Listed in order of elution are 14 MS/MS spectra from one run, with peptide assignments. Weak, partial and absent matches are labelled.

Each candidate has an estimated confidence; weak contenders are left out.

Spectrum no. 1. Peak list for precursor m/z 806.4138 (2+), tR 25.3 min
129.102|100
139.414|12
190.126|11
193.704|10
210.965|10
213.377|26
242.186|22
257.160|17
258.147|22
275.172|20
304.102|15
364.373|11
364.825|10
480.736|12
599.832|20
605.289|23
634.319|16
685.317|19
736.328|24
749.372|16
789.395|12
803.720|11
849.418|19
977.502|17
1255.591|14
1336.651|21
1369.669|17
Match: LKNYDKLMSQDQK selected as M+1
Conf.: very high, 99%
Mods: none; Monoisotopic mass: 1609.8134 Da; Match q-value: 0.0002; Neutral mass: 1610.813 Da (M+1 peak)
Peak identities: 129.102: y1-H2O; 242.186: b2; 257.160: y2-H2O; 258.147: y2-NH3; 275.172: y2; 480.736: y8-NH3++; 605.289: y5; 634.319: b5; 685.317: y11++; 736.328: y6; 749.372: y12++; 849.418: y7; 977.502: y8; 1255.591: y10; 1336.651: b11

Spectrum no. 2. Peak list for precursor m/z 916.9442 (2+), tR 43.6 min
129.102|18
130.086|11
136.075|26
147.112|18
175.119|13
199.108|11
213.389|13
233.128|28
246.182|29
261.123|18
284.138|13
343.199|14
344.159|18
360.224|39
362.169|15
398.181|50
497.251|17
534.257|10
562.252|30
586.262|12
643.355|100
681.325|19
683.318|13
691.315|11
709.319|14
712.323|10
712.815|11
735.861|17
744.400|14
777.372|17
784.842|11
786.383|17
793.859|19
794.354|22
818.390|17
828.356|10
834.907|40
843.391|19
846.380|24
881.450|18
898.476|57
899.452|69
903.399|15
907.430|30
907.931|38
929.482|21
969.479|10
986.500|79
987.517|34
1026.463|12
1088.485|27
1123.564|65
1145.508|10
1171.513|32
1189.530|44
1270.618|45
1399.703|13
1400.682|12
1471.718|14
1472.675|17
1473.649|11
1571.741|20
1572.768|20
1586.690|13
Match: YPTAEFHGGQTPWNVK selected as M+1
Conf.: very high, 99%
Mods: none; Monoisotopic mass: 1830.8689 Da; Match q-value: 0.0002; Neutral mass: 1831.874 Da (M+1 peak)
Peak identities: 129.102: y1-H2O; 130.086: y1-NH3; 136.075: immonium Y; 147.112: y1; 199.108: internal-PT; 233.128: a2; 246.182: y2; 261.123: b2; 284.138: internal-PW; 343.199: y3-NH3; 344.159: b3-H2O; 360.224: y3; 362.169: b3; 398.181: internal-PWN; 497.251: internal-PWNV; 534.257: a5; 562.252: b5; 586.262: b11-H2O++; 643.355: y5; 681.325: a6; 683.318: internal-PTAEFH; 691.315: b6-H2O; 709.319: b6; 735.861: y13++; 744.400: y6; 777.372: y14-H2O++; 784.842: b14-H2O++; 786.383: y14++; 793.859: b14++; 794.354: b14++ M+1; 828.356: b7-H2O; 834.907: y15++; 843.391: b15++; 846.380: b7; 903.399: b8; 907.430: prec-H2O++; 907.931: prec-NH3++; 929.482: y8; 969.479: y9-NH3; 986.500: y9; 1088.485: b10; 1123.564: y10; 1171.513: b11-H2O; 1189.530: b11; 1270.618: y11; 1472.675: b13; 1571.741: y14; 1586.690: b14

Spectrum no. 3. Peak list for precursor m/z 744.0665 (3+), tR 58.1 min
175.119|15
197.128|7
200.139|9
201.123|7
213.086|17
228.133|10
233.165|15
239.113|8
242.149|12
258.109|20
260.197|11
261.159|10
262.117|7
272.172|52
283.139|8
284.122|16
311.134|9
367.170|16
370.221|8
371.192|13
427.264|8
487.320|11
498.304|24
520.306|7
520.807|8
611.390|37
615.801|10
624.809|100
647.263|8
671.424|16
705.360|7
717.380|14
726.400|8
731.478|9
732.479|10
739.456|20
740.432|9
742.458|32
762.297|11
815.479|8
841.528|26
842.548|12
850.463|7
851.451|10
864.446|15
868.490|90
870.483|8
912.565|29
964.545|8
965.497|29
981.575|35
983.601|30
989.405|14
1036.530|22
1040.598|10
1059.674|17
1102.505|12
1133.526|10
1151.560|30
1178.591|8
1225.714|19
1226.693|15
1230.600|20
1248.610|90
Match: KANIAIQELPN[Deamidated]ATFDDQVLK selected as M+1
Conf.: high, 90%
Mods: deamidation on N11; Monoisotopic mass: 2228.1689 Da; Neutral mass: 2229.178 Da (M+1 peak)
Peak identities: 200.139: b2; 213.086: internal-PN[Deamidated]; 228.133: internal-NI; 242.149: internal-IQ; 258.109: internal-QE; 260.197: y2; 284.122: internal-PN[Deamidated]A; 371.192: internal-IQE; 427.264: b4; 487.320: y4; 498.304: b5; 611.390: b6; 615.801: y11-H2O++; 624.809: y11++; 647.263: internal-PN[Deamidated]ATFD; 717.380: y6; 864.446: y7; 868.490: b8; 964.545: b9-NH3; 965.497: y8; 981.575: b9; 1036.530: y9; 1151.560: y10; 1230.600: y11-H2O; 1248.610: y11

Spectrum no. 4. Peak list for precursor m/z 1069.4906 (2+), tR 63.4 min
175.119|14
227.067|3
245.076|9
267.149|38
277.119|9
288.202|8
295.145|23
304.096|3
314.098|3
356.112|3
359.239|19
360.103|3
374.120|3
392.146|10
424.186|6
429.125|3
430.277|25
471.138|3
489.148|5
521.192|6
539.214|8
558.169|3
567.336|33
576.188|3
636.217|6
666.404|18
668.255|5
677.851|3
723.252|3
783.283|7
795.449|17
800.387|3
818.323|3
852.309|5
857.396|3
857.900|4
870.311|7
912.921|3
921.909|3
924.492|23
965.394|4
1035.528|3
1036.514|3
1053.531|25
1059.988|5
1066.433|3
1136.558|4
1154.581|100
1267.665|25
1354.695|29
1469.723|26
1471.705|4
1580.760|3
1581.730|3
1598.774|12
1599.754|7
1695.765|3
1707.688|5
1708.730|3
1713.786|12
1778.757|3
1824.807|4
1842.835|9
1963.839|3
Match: FFEDEDSITEEEVHAALR selected as M+1
Conf.: very high, 99%
Mods: none; Monoisotopic mass: 2135.9647 Da; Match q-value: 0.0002; Neutral mass: 2136.967 Da (M+1 peak)
Peak identities: 175.119: y1; 227.067: internal-ED-H2O; 245.076: internal-ED; 267.149: a2; 277.119: internal-FE; 288.202: y2; 295.145: b2; 359.239: y3; 360.103: internal-DED; 374.120: internal-EDE; 392.146: internal-FED; 424.186: b3; 430.277: y4; 489.148: internal-EDED; 539.214: b4; 567.336: y5; 666.404: y6; 668.255: b5; 677.851: y12++; 783.283: b6; 795.449: y7; 852.309: b7-H2O; 857.396: y15++; 857.900: y15++ M+1; 870.311: b7; 912.921: y16-H2O++; 924.492: y8; 965.394: b8-H2O; 1035.528: y9-H2O; 1036.514: y9-NH3; 1053.531: y9; 1059.988: prec-H2O++; 1066.433: b9-H2O; 1154.581: y10; 1267.665: y11; 1354.695: y12; 1469.723: y13; 1580.760: y14-H2O; 1581.730: y14-NH3; 1598.774: y14; 1707.688: b14; 1713.786: y15; 1842.835: y16

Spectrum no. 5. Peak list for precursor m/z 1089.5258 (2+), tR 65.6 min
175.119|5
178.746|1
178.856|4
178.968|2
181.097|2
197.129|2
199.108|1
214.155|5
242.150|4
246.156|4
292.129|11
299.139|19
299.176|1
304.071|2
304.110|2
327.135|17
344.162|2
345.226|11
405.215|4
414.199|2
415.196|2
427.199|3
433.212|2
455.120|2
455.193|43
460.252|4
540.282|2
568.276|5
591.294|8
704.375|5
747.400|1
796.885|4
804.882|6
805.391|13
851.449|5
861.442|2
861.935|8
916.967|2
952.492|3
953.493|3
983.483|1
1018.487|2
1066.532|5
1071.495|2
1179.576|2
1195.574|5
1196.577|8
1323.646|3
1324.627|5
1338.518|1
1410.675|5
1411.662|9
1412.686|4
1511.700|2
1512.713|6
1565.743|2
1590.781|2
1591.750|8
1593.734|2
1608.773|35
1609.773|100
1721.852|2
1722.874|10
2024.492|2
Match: YYQLPTSQENTFIMDVAR selected as M+2
Conf.: very high, 99%
Mods: none; Monoisotopic mass: 2175.0307 Da; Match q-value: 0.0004; Neutral mass: 2177.037 Da (M+2 peak)
Peak identities: 175.119: y1; 181.097: internal-PT-H2O; 199.108: internal-PT; 214.155: internal-QL-CO; 242.150: internal-QL; 246.156: y2; 292.129: internal-YQ; 299.139: a2; 327.135: b2; 345.226: y3; 405.215: internal-YQL; 414.199: internal-PTSQ; 427.199: a3; 455.193: b3; 460.252: y4; 540.282: a4; 568.276: b4; 591.294: y5; 704.375: y6; 804.882: y14++; 805.391: y14++ M+1; 851.449: y7; 861.442: y15++; 952.492: y8; 953.493: y8 M+1; 1066.532: y9; 1195.574: y10; 1196.577: y10 M+1; 1323.646: y11; 1410.675: y12; 1511.700: y13; 1512.713: y13 M+1; 1591.750: y14-NH3; 1608.773: y14; 1609.773: y14 M+1; 1721.852: y15

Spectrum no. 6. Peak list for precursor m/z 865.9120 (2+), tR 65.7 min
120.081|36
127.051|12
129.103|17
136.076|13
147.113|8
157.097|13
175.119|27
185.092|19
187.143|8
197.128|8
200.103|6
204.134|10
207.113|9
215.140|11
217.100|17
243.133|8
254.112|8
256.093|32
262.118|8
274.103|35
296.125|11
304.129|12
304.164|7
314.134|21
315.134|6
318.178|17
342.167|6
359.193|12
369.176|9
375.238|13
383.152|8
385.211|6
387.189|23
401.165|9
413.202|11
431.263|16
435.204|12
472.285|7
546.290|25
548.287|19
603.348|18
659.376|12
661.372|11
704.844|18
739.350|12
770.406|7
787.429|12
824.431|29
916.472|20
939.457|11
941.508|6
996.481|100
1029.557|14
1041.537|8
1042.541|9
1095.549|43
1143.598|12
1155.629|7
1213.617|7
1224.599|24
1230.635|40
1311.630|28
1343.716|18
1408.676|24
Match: FSSPSEVGDYILMER selected as M+1
Conf.: very high, 99%
Mods: none; Monoisotopic mass: 1728.8029 Da; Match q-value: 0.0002; Neutral mass: 1729.809 Da (M+1 peak)
Peak identities: 120.081: immonium F; 129.103: internal-VG-CO; 136.076: immonium Y; 157.097: internal-VG; 175.119: y1; 185.092: internal-SP; 207.113: a2; 217.100: b2-H2O; 296.125: internal-PSE-H2O; 304.129: b3-H2O; 304.164: y2; 314.134: internal-PSE; 401.165: internal-SPSE; 413.202: internal-PSEV; 435.204: y3; 548.287: y4; 661.372: y5; 704.844: y12++; 739.350: y13-H2O++; 824.431: y6; 939.457: y7; 996.481: y8; 1095.549: y9; 1224.599: y10; 1311.630: y11; 1408.676: y12

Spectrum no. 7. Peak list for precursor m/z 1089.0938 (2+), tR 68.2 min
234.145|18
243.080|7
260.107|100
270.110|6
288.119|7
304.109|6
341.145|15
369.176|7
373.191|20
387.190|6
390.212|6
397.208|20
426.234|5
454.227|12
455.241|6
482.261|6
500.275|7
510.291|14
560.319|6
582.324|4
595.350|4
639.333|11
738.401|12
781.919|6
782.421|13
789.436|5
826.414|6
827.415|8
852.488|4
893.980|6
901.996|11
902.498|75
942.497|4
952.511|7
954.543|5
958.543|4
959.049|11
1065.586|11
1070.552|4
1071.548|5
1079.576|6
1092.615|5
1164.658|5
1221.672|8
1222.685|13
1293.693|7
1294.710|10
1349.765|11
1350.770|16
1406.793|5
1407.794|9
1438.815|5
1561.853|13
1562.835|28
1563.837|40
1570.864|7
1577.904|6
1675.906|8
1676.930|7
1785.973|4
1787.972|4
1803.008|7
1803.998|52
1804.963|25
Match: MQIPENIKEQLIVELYSK selected as M+2
Conf.: high, 95%
Mods: none; Monoisotopic mass: 2174.1657 Da; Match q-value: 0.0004; Neutral mass: 2176.173 Da (M+2 peak)
Peak identities: 234.145: y2; 243.080: b2-NH3; 260.107: b2; 341.145: internal-PEN; 373.191: b3; 397.208: y3; 454.227: internal-IPEN; 510.291: y4; 582.324: internal-PENIK; 639.333: y5; 738.401: y6; 826.414: b7; 827.415: b7 M+1; 901.996: y15++; 902.498: y15++ M+1; 958.543: y16++; 959.049: y16++ M+1; 1079.576: prec-NH3++; 1092.615: y9; 1221.672: y10; 1222.685: y10 M+1; 1349.765: y11; 1350.770: y11 M+1; 1785.973: y15-NH3; 1803.008: y15; 1803.998: y15 M+1

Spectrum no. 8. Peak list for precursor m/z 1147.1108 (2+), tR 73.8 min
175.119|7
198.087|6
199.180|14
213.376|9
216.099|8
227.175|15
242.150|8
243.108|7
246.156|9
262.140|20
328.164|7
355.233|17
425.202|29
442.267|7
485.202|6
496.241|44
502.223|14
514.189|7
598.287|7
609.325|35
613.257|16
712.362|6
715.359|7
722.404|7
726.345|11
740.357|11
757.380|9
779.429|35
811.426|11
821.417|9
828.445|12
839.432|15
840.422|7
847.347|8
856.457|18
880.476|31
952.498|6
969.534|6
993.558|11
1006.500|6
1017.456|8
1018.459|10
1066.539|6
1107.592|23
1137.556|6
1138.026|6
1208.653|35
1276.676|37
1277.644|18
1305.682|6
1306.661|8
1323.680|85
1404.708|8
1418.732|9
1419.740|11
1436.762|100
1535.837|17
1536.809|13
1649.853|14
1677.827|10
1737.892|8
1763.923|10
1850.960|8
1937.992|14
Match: LLQSSNNVLN[Deamidated]TNLTGLLAYDK selected as M+1
Conf.: high, 90%
Mods: deamidation on N10; Monoisotopic mass: 2291.2009 Da; Neutral mass: 2292.207 Da (M+1 peak)
Peak identities: 198.087: internal-QS-H2O; 199.180: a2; 216.099: internal-QS; 227.175: b2; 242.150: internal-LQ; 262.140: y2; 328.164: internal-NNV; 355.233: b3; 425.202: y3; 442.267: b4; 496.241: y4; 609.325: y5; 722.404: y6; 740.357: b7-NH3; 757.380: b7; 779.429: y7; 839.432: b8-NH3; 856.457: b8; 880.476: y8; 952.498: b9-NH3; 969.534: b9; 993.558: y9; 1066.539: b10-H2O; 1107.592: y10; 1208.653: y11; 1305.682: y12-H2O; 1306.661: y12-NH3; 1323.680: y12; 1418.732: y13-H2O; 1419.740: y13-NH3; 1436.762: y13; 1535.837: y14; 1649.853: y15; 1763.923: y16; 1850.960: y17; 1937.992: y18

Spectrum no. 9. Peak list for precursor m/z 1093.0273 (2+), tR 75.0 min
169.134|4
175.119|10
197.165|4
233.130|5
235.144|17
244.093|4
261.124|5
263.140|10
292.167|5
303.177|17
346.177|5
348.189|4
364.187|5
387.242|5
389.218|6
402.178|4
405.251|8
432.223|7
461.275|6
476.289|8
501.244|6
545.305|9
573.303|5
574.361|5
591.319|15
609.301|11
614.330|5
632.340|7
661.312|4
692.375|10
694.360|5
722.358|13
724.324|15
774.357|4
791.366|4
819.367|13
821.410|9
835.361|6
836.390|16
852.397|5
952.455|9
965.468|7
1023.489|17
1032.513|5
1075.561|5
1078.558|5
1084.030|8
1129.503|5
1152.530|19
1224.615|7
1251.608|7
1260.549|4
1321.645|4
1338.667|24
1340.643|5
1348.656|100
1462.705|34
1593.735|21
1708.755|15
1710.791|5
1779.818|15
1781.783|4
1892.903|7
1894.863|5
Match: KYLADMNPVEAMEFIEQR selected as M+1
Conf.: very high, 99%
Mods: none; Monoisotopic mass: 2183.0391 Da; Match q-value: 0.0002; Neutral mass: 2184.040 Da (M+1 peak)
Peak identities: 175.119: y1; 292.167: b2; 303.177: y2; 387.242: b3-H2O; 405.251: b3; 432.223: y3; 476.289: b4; 545.305: y4; 573.303: b5-H2O; 591.319: b5; 692.375: y5; 694.360: a6; 722.358: b6; 819.367: b7-NH3; 821.410: y6; 836.390: b7; 952.455: y7; 1023.489: y8; 1032.513: b9; 1084.030: prec-NH3++; 1152.530: y9; 1251.608: y10; 1348.656: y11; 1462.705: y12; 1593.735: y13; 1708.755: y14; 1779.818: y15; 1892.903: y16

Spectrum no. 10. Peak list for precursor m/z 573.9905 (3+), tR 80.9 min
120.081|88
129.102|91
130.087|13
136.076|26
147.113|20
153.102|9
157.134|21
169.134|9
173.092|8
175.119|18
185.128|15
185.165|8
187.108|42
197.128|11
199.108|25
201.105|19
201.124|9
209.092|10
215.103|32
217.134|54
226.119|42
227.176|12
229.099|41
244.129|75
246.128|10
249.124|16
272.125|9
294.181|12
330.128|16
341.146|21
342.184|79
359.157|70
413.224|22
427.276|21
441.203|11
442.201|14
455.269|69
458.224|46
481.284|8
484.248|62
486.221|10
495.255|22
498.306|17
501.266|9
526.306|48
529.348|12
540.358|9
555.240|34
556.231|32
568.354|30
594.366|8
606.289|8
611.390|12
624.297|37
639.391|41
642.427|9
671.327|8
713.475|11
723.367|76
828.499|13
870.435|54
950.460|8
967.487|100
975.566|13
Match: IAPMLLIPFVENSFK selected as M+1
Conf.: very high, 99%
Mods: none; Monoisotopic mass: 1717.9477 Da; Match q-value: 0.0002; Neutral mass: 1718.950 Da (M+1 peak)
Peak identities: 120.081: immonium F; 129.102: y1-H2O; 130.087: y1-NH3; 147.113: y1; 157.134: a2; 185.128: b2; 294.181: y2; 342.184: internal-PML; 413.224: b4; 455.269: internal-PMLL; 484.248: y8++; 495.255: y4; 526.306: b5; 568.354: internal-PMLLI; 606.289: y5-H2O; 624.297: y5; 639.391: b6; 723.367: y6; 870.435: y7; 950.460: y8-NH3; 967.487: y8

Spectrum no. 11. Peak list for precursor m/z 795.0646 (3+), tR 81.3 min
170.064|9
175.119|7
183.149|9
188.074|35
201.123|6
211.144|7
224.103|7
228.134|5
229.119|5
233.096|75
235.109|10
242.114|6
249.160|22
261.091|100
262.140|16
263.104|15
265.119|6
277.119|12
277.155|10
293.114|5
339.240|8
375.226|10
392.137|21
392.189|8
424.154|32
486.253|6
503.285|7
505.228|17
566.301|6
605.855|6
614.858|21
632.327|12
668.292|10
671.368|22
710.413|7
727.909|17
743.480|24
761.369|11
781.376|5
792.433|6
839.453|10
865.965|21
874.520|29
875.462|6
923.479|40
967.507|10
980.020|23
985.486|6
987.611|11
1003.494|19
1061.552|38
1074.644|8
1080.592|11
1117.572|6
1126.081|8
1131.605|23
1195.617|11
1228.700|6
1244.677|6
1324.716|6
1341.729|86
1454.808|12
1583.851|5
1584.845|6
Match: MEYLDFELPIKELEEQLDK selected as M+1
Conf.: very high, 99%
Mods: none; Monoisotopic mass: 2381.1712 Da; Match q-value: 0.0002; Neutral mass: 2382.172 Da (M+1 peak)
Peak identities: 183.149: internal-LP-CO; 201.123: internal-LD-CO; 211.144: internal-LP; 229.119: internal-LD; 233.096: a2; 235.109: internal-DF-CO; 249.160: internal-YL-CO; 261.091: b2; 262.140: y2; 263.104: internal-DF; 265.119: internal-EY-CO; 277.119: internal-FE; 277.155: internal-YL; 293.114: internal-EY; 339.240: internal-PIK; 375.226: y3; 424.154: b3; 486.253: y4-NH3; 503.285: y4; 505.228: internal-LDFE; 566.301: y9++; 632.327: y5; 671.368: y11++; 710.413: internal-PIKELE; 727.909: y12++; 761.369: y6; 792.433: y13++; 865.965: y14++; 923.479: y15++; 980.020: y16++; 985.486: y8-H2O; 1003.494: y8; 1061.552: y17++; 1117.572: y18-NH3++; 1126.081: y18++; 1244.677: y10; 1324.716: y11-NH3; 1341.729: y11; 1454.808: y12; 1583.851: y13; 1584.845: y13 M+1

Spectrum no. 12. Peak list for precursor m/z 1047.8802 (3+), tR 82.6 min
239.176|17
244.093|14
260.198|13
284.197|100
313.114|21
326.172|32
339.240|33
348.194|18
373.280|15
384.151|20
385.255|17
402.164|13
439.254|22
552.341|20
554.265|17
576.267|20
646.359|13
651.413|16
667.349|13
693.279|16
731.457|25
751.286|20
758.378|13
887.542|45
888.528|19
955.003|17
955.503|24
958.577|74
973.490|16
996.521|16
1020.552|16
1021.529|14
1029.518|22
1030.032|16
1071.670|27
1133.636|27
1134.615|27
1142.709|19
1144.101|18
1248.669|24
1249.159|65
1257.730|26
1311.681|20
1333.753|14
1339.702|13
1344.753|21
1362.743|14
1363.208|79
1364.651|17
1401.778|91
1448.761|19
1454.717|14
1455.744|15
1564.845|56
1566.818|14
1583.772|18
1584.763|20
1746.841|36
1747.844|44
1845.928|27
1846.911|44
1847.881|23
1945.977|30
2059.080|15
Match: IGLMPMPLDILVVYEDNTKETFYAPLR selected as M+3
Conf.: moderate, 65%
Alternative assignments: IGLMPMPLDILVVYEDN[Deamidated]TKETFYAPLR selected as M+2 [very low, 25%]
Deamidation and a 13C precursor both add about 1 Da.
Neutral mass: 3140.619 Da (M+3 peak)
Peak identities, taking the likeliest candidate: 284.197: b3; 385.255: y3; 996.521: y8; 1029.518: y17++; 1248.669: y21++; 1339.702: y11; 1454.717: y12; 1583.772: y13; 1584.763: y13 M+1; 1746.841: y14; 1747.844: y14 M+1; 1845.928: y15

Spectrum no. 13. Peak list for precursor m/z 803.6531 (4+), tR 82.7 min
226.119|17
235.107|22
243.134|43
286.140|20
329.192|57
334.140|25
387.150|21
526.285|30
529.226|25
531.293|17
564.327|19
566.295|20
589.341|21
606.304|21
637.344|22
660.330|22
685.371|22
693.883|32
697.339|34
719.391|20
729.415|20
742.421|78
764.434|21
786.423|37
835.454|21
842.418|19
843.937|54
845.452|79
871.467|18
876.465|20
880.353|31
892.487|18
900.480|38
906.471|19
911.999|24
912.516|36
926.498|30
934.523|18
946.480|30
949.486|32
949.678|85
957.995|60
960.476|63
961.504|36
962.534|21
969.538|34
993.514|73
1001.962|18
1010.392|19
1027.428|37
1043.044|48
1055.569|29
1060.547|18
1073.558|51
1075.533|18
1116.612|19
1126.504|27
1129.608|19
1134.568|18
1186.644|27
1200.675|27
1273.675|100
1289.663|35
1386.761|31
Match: STYAENVDFVVADLDNAISLLDGKETTPGR selected as M+1
Conf.: very high, 99%
Mods: none; Monoisotopic mass: 3209.5728 Da; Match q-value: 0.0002; Neutral mass: 3210.583 Da (M+1 peak)
Peak identities: 235.107: internal-YA; 286.140: internal-VAD; 329.192: y3; 334.140: b3-H2O; 531.293: y5; 637.344: y12++; 660.330: y6; 685.371: y13-NH3++; 693.883: y13++; 786.423: y15++; 843.937: y16++; 845.452: y8; 900.480: y17++; 949.486: y18-NH3++; 957.995: y18++; 960.476: y9; 993.514: y19++; 1027.428: b9; 1043.044: y20++; 1073.558: y10; 1126.504: b10; 1186.644: y11; 1273.675: y12; 1386.761: y13

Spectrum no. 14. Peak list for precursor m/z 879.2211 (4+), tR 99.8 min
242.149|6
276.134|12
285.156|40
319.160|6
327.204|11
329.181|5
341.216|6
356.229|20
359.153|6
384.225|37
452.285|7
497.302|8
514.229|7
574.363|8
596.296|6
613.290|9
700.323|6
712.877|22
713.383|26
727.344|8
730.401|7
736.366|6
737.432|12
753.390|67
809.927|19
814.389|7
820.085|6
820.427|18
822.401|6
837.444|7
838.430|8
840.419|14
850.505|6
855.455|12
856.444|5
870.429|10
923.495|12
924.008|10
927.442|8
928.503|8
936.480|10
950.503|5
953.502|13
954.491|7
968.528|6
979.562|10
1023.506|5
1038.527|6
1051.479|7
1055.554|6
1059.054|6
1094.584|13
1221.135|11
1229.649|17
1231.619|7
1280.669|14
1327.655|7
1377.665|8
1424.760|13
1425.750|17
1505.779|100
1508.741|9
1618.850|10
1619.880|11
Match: GINVITEGALSPSGTGNVNIIPQWDELYSAIRK selected as M+1
Conf.: moderate, 80%
Alternative assignments: GINVITEGALSPSGTGN[Deamidated]VNIIPQWDELYSAIRK [very low, 5%]
Deamidation and a 13C precursor both add about 1 Da.
Neutral mass: 3512.855 Da (M+1 peak)
Peak identities, taking the likeliest candidate: 242.149: internal-GAL; 285.156: b3; 327.204: internal-INV; 329.181: internal-GALS; 341.216: internal-NII; 356.229: a4; 359.153: internal-TEGA; 384.225: b4; 452.285: internal-IIPQ; 497.302: b5; 514.229: internal-PSGTGN; 574.363: y5; 737.432: y6; 753.390: y12++; 809.927: y13++; 820.085: y22+++; 820.427: y22+++ M+1; 837.444: b9-H2O; 838.430: b9-NH3; 850.505: y7; 855.455: b9; 923.495: y15++; 968.528: b10; 979.562: y8; 1038.527: b11-NH3; 1055.554: b11; 1094.584: y9; 1221.135: y22-NH3++; 1229.649: y22++; 1280.669: y10; 1505.779: y12; 1618.850: y13

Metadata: Sample: Maribacter sp. MAR_2009_72. The study asks how particle-associated Maribacter strains degrade laminarin without a canonical polysaccharide utilization locus. Maribacter sp. MAR_2009_72 was grown on limiting casamino acids alone or with added laminarin, glucose or galactose, in triplicate cultures, and whole-cell proteomes were compared. Sample conditions: strain: MAR_2009_72 (DSM 29384); material: cells; medium: HaHa_100V with 0.3 g/L casamino acids; treatment: galactose; dose: 2 g/L; time: harvest at OD600 0.25. The digesting enzyme was trypsin. Note that the data were acquired on Q Exactive HF with HCD fragmentation.